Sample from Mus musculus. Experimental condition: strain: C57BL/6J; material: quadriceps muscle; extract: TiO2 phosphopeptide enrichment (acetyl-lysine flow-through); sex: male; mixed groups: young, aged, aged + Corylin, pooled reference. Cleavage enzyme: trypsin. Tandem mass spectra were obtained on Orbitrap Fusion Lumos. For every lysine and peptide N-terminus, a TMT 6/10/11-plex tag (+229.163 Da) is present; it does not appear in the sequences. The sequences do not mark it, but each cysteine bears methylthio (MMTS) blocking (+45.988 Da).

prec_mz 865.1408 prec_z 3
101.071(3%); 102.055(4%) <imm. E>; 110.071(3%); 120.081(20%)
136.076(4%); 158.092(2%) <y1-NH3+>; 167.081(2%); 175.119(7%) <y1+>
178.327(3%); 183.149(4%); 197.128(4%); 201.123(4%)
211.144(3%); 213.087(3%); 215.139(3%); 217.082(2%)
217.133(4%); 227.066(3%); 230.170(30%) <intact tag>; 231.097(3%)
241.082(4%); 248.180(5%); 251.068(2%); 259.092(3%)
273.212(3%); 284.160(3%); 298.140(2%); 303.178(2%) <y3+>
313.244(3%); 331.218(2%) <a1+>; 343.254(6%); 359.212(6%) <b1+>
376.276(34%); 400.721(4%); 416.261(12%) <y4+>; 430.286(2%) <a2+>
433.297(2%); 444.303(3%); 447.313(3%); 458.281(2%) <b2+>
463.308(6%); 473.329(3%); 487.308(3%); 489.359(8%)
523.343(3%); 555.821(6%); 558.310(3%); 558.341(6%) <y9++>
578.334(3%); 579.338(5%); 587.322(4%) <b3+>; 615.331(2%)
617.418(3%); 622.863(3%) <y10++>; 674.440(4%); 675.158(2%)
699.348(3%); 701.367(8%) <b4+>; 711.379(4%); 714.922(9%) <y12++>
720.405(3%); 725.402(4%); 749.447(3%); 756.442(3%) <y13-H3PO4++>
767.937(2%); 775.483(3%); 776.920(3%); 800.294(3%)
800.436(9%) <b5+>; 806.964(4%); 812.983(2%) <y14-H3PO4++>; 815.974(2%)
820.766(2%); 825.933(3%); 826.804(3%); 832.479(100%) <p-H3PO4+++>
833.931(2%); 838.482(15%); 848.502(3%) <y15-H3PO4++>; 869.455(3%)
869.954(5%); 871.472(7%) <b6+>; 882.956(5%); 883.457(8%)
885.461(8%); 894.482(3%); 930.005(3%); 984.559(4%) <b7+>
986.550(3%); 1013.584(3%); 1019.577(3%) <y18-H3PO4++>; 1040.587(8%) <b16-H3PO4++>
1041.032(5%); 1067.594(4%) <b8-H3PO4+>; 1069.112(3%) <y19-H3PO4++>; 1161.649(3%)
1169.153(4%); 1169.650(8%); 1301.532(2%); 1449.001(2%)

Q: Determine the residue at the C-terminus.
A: R, arginine.

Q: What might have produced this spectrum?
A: EVENVAIT(ph)ALEGLKGDLAGR
Est. probability: 0.99
Lower-ranked matches: none close

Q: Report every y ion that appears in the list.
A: y1, y3, y4, y9, y10 and y12.

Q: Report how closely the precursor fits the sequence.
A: Using the theoretical m/z of 865.1383, one obtains an error of +2.9 ppm.